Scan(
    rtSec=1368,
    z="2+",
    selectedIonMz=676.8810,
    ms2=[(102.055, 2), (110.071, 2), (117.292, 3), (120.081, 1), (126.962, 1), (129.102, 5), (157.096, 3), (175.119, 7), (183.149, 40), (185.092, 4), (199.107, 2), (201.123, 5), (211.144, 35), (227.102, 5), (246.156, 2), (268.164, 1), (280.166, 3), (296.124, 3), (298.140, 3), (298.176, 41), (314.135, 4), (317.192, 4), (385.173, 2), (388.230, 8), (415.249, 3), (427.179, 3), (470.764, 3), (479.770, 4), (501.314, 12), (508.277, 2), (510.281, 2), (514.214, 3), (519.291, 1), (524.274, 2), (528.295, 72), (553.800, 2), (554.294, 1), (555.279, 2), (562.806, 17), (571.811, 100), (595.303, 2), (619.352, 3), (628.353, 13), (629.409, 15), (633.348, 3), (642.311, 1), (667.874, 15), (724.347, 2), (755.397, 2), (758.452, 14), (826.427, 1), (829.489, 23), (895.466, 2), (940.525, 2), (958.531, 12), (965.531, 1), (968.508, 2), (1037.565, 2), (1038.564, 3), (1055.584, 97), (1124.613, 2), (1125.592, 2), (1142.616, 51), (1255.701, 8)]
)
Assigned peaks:
- y1 +R, 175.119
- y2 +A, 246.156
- y3 +A, 317.192
- y4 +A, 388.230
- y5 +L, 501.314
- y6 +K, 629.409
- y7 +E, 758.452
- y8 +A, 829.489
- y8^2+, 415.249
- y9 +E, 958.531
- y9^2+, 479.770
- y10 +P, 1055.584
- y10^2+, 528.295
- y11 +S, 1142.616
- y11^2+, 571.811
- y12 +L, 1255.701
- y12^2+, 628.353
- b2 +PL, 211.144
- b3 +S, 298.176
- b5 +PE, 524.274
- b6 +A, 595.303
- b7 +E, 724.347
- b9 +KL, 965.531
- y9-H2O, 940.525
- y9-H2O^2+, 470.764
- y10-H2O, 1037.565
- y10-NH3, 1038.564
- y10-H2O^2+, 519.291
- y11-H2O, 1124.613
- y11-NH3, 1125.592
- y11-H2O^2+, 562.806
- y12-H2O^2+, 619.352
- b3-H2O, 280.166
- a2, 183.149
- precursor-H2O^2+, 667.874
- internal SP-CO, 157.096
- internal SP, 185.092
- internal PE-CO, 199.107
- internal LS, 201.123
- internal PE, 227.102
- internal SPE-H2O, 296.124
- internal PEA, 298.140
- internal SPE, 314.135
- internal SPEA, 385.173
- internal PEAE, 427.179
- internal PEAEK, 555.279
- immonium E, 102.055
Peptide candidates:
- PLSPEAEKLAAAR | 99%
PTMs: none
Bond coverage: 12 of 12
Protein: Protein RecA (recA, B2UPW5)
Location: 6-18
Organism: Akkermansia muciniphila
Peptide ends: one end was not made by the enzyme
Order not fixed by the main ion series: none

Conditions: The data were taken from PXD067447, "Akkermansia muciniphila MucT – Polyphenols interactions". The specimen is from Akkermansia muciniphila ATCC BAA-835. Conditions of this sample: strain: MucT (ATCC BAA-835); material: cells; medium: basal medium; treatment: vehicle control; time: 21 h. The digesting enzyme was trypsin. Instrument: Orbitrap Exploris 480 (fragmentation by HCD).